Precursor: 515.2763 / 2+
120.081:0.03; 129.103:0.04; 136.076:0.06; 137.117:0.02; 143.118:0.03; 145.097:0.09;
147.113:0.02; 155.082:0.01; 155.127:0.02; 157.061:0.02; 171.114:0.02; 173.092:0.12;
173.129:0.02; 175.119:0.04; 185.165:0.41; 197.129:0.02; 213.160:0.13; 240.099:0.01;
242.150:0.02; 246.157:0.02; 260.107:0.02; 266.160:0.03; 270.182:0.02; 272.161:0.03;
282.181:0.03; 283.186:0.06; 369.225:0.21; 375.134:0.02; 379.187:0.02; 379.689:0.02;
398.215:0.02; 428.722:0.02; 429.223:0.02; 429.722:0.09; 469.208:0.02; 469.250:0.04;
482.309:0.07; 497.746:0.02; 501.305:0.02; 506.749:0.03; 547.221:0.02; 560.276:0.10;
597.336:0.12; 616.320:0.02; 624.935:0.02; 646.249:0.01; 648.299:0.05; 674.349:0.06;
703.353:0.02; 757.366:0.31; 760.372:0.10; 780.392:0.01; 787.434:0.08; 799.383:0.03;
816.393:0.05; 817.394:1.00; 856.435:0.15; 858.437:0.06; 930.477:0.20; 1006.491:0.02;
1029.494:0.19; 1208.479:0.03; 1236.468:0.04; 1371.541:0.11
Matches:
  VLGGSFADQK[Label:13C(6)15N(2)] (very high)
Mods: a heavy SILAC label on K10 | Chemical formula: C39[13C]6H72N10[15N]2O15 | Error: -0.2 ppm | Share of listed intensity explained: 46% | Bonds covered: 9 of 9 | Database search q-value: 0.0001 | Residues whose order the peaks leave open: none
Fragment assignments:
120.081:0.03 (imm. F); 129.103:0.04 (none); 136.076:0.06 (none); 137.117:0.02 (y1-H2O); 143.118:0.03 (int(LG-CO)); 145.097:0.09 (none);
147.113:0.02 (none); 155.082:0.01 (none); 155.127:0.02 (y1); 157.061:0.02 (none); 171.114:0.02 (int(LG)); 173.092:0.12 (none);
173.129:0.02 (none); 175.119:0.04 (none); 185.165:0.41 (a2); 197.129:0.02 (none); 213.160:0.13 (b2); 240.099:0.01 (none);
242.150:0.02 (none); 246.157:0.02 (none); 260.107:0.02 (none); 266.160:0.03 (y2-NH3); 270.182:0.02 (b3); 272.161:0.03 (none);
282.181:0.03 (none); 283.186:0.06 (y2); 369.225:0.21 (none); 375.134:0.02 (none); 379.187:0.02 (none); 379.689:0.02 (none);
398.215:0.02 (y3); 428.722:0.02 (none); 429.223:0.02 (none); 429.722:0.09 (none); 469.208:0.02 (none); 469.250:0.04 (y4);
482.309:0.07 (none); 497.746:0.02 (none); 501.305:0.02 (none); 506.749:0.03 (none); 547.221:0.02 (none); 560.276:0.10 (none);
597.336:0.12 (none); 616.320:0.02 (y5); 624.935:0.02 (none); 646.249:0.01 (none); 648.299:0.05 (none); 674.349:0.06 (none);
703.353:0.02 (y6); 757.366:0.31 (none); 760.372:0.10 (y7); 780.392:0.01 (none); 787.434:0.08 (none); 799.383:0.03 (y8-H2O);
816.393:0.05 (none); 817.394:1.00 (y8); 856.435:0.15 (none); 858.437:0.06 (none); 930.477:0.20 (y9); 1006.491:0.02 (none);
1029.494:0.19 (none); 1208.479:0.03 (none); 1236.468:0.04 (none); 1371.541:0.11 (none)

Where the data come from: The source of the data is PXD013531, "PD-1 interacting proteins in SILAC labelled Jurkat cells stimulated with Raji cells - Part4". Sample species: Homo sapiens. Recorded for this sample: strain: Jurkat T cells with heavy-labelled Raji B cells; material: PD-1-OST affinity-purified complexes from cell lysate; extract: Strep-Tactin affinity purification. The peptides come from proteins digested with trypsin. Analysis was carried out on Orbitrap Fusion Lumos. Fragments with a clear isotope pattern were recalculated as singly charged ions.